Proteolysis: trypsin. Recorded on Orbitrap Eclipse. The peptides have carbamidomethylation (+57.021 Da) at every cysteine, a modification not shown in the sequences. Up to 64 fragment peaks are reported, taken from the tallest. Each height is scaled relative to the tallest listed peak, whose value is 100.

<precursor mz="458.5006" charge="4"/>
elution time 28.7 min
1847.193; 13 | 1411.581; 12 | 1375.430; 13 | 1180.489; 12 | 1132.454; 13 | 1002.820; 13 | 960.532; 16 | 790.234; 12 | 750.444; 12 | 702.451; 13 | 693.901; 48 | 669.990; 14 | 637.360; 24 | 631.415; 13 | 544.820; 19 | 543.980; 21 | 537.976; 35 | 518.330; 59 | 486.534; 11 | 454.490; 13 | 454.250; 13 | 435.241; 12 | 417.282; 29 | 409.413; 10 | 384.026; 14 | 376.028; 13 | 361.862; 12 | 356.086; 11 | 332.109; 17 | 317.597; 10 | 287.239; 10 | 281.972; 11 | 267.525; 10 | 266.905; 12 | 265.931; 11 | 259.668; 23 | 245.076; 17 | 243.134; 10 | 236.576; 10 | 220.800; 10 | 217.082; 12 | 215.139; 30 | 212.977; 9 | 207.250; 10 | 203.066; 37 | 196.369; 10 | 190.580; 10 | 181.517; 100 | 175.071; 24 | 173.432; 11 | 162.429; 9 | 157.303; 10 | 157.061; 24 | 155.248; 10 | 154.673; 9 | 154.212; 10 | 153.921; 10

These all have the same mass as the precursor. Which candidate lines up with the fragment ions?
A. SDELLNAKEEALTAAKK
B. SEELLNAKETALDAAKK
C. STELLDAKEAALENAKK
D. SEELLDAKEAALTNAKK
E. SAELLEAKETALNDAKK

A. Matched b and y ions by option: 12 for A, 2 for B, 0 for C, 1 for D and 0 for E.

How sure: confident
Peaks accounted for:
175.071,a2
203.066,b2
259.668,y5²⁺
332.109,b3
417.282,y4
518.330,y5
544.820,y10²⁺
631.415,y6
637.360,y12²⁺
693.901,y13²⁺
702.451,y7
750.444,y14²⁺
960.532,y9